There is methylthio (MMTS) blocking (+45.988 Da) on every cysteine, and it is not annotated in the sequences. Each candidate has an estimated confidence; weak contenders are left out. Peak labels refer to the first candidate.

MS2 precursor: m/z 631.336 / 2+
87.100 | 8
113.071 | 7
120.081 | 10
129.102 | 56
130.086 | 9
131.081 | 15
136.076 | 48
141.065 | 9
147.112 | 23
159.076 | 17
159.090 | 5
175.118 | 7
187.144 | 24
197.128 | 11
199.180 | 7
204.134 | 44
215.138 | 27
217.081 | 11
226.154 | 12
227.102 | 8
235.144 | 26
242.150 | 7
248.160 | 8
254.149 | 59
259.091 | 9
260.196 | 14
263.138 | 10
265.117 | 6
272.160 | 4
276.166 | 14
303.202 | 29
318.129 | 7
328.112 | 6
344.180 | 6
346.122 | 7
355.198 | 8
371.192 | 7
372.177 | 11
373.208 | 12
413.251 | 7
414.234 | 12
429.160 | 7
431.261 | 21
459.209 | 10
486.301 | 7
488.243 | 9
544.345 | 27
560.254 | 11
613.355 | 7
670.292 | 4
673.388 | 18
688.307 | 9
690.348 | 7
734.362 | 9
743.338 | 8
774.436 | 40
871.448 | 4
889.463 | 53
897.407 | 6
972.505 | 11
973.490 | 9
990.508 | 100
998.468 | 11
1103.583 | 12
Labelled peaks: y1 +K 147.112 | y2 +G 204.134 | y3 +V 303.202 | y4 +Q 431.261 | y5 +L 544.345 | y6 +E 673.388 | y7 +T 774.436 | y8 +D 889.463 | y9 +T 990.508 | b2 +GT 159.076 | b3 +I 272.160 | b4 +T 373.208 | y1-H2O 129.102 | y1-NH3 130.086 | y4-H2O 413.251 | y4-NH3 414.234 | y8-H2O 871.448 | y9-H2O 972.505 | y9-NH3 973.490 | b2-H2O 141.065 | b3-H2O 254.149 | b4-H2O 355.198 | a2 131.081 | internal TI-CO 187.144 | internal TI-H2O 197.128 | internal TI 215.138 | internal TD 217.081 | internal LQ 242.150 | internal TDT 318.129 | internal DTE-H2O 328.112 | internal TEL 344.180 | internal DTE 346.122 | internal ELQ 371.192 | internal DTEL 459.209
Match: GTITDTELQVGK (99%)
Mods: none
Elemental formula: C53H92N14O21
Calculated mass: 1260.6561 Da
Matched intensity: 69%
Bond coverage: 10 of 11
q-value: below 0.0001

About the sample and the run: Derived from Saccharomyces cerevisiae. Sample conditions: material: whole cell lysate, affinity pulldown eluate; medium: YPD; time: mid-exponential phase. Proteins were digested with trypsin. Instrument | Q Exactive.